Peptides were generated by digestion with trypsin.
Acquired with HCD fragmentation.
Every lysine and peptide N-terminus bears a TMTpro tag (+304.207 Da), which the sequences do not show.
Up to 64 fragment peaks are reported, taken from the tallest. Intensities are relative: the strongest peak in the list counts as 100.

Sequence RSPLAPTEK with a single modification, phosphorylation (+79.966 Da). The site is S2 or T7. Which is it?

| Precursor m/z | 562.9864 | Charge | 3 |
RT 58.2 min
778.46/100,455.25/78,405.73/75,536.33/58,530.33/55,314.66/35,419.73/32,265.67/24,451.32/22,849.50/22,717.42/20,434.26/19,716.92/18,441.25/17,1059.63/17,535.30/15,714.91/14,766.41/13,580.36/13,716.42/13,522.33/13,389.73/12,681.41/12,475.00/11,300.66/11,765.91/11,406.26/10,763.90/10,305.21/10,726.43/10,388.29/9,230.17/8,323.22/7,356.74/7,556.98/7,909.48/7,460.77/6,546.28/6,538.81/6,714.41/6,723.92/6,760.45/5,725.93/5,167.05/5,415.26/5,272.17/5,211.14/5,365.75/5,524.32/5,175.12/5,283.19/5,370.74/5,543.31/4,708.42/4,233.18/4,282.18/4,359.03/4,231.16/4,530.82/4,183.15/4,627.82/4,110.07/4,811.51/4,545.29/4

The assignment to S2 agrees with b2(2+) at 314.66, b5(2+) at 455.25 and y4 at 778.46, while the assignment to T7 does not. RS(ph)PLAPTEK, modified at S2.

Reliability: almost certain
Identified fragments:
- 451.32: y1
- 580.36: y2
- 681.41: y3
- 778.46: y4
- 389.73: y4(2+)
- 849.50: y5
- 1059.63: y7
- 231.16: b1(2+)
- 314.66: b2(2+)
- 419.73: b4(2+)
- 909.48: b5
- 455.25: b5(2+)
- 760.45: y4-18
- 265.67: b2-98(2+)
- 370.74: b4-98(2+)
- 811.51: b5-98
- 406.26: b5-98(2+)
- 545.29: b7-18(2+)
- 556.98: p-18(3+)
- 183.15: internal-PL-28
- 211.14: internal-PL
- 282.18: internal-PLA
- 305.21: tag ion